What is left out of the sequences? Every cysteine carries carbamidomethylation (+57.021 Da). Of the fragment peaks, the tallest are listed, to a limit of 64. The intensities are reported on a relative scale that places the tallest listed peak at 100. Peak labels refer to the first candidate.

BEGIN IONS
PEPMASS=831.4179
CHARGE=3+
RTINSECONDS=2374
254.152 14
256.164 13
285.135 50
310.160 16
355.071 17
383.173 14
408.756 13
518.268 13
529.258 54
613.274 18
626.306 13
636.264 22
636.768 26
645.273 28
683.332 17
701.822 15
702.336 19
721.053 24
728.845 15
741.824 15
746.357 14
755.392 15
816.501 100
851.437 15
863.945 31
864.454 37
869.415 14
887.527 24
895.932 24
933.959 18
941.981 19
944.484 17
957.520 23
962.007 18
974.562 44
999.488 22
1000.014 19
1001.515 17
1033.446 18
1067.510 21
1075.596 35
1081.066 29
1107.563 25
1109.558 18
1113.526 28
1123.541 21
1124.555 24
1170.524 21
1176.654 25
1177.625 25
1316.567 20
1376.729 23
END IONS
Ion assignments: 816.501 y8 | 408.756 y8^2+ | 887.527 y9 | 974.562 y10 | 1075.596 y11 | 1176.654 y12 | 755.392 y15^2+ | 933.959 y18^2+ | 285.135 b2 | 529.258 b4 | 626.306 b5 | 683.332 b6 | 869.415 b7 | 1316.567 b11 | 957.520 y10-17
Ranked matches:
1. HFPFPGWNEGFTTSAPLAFAGIK: 99%
PTMs: none; Molecular formula: C121H166N28O30; Precursor mass error: -0.2 ppm; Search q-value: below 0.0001; Measured neutral mass: 2491.232 Da

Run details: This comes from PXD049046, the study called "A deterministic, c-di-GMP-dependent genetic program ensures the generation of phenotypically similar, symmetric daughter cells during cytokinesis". Sample from Myxococcus xanthus. The sample: material: cells; treatment: biotin 100 µM and cephalexin 35 µg/ml; time: 4 h; medium: 1% CTT liquid medium; extract: streptavidin enrichment of biotinylated proteins, on-bead tryptic digest. Digestion protease: trypsin. Instrument = Orbitrap Exploris 480; fragmentation = HCD.